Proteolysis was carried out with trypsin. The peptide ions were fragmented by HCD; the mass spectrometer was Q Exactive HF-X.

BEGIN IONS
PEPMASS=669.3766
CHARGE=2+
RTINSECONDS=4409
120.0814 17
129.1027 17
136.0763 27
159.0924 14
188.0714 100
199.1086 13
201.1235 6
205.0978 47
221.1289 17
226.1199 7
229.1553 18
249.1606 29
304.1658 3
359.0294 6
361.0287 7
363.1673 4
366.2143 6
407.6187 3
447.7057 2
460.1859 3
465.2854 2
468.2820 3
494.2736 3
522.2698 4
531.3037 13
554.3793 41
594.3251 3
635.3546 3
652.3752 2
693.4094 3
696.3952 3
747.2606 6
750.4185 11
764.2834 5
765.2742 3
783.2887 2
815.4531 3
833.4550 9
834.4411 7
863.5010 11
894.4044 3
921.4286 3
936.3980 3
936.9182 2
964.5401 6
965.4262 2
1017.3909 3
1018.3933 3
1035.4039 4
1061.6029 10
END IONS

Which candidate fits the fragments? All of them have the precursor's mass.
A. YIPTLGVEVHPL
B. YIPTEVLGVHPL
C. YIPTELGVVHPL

The answer is A. Matched b and y ions: 9 for A, 7 for B and 7 for C.

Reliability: 99%
Ion assignments:
229.1553,y2+
366.2143,y3+
465.2854,y4+
594.3251,y5+
750.4185,y7+
863.5010,y8+
964.5401,y9+
1061.6029,y10+
531.3037,y10++
249.1606,a2+
468.2820,internal PTLGV
136.0763,Y immonium